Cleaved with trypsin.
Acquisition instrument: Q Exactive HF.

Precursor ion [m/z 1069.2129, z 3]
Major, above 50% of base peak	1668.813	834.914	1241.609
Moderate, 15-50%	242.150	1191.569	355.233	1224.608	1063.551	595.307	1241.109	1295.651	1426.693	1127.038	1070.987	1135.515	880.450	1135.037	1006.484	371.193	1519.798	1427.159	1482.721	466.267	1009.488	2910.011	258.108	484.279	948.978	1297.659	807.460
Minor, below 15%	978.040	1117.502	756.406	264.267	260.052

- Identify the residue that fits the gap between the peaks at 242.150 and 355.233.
  It works out to 113.083, which fits leucine or isoleucine (L/I) (residue mass 113.084).

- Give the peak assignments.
  880.45	y7
1009.49	y8 +E
1224.61	y10 +SK
1295.65	y11 +A
1668.81	y14 +PFE
834.91	y14^2+
948.98	y16^2+ +LD
1006.48	y17^2+ +D
1070.99	y18^2+ +E
1135.04	y19^2+ +Q
1191.57	y20^2+ +I
1241.11	y21^2+ +V
1297.66	y22^2+ +I
1482.72	y25^2+ +LQE
242.15	b2 +QL
355.23	b3 +L
466.27	b4-NH3
595.31	b5-NH3
807.46	b7-NH3
1519.80	b13-H2O
1063.55	precursor-NH3^3+
258.11	internal QE
371.19	internal LQE
484.28	internal LLQE
1241.61	y21^2+ 13C

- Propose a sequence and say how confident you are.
  QLLQEIVIQEDLDPFEASKETAEEFKR (confidence 0.99)

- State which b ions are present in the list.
  b2 and b3.

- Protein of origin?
  Fatty acid synthase subunit alpha (ASPBRDRAFT_205359, A0A1L9UUG5), residues 1095 to 1121.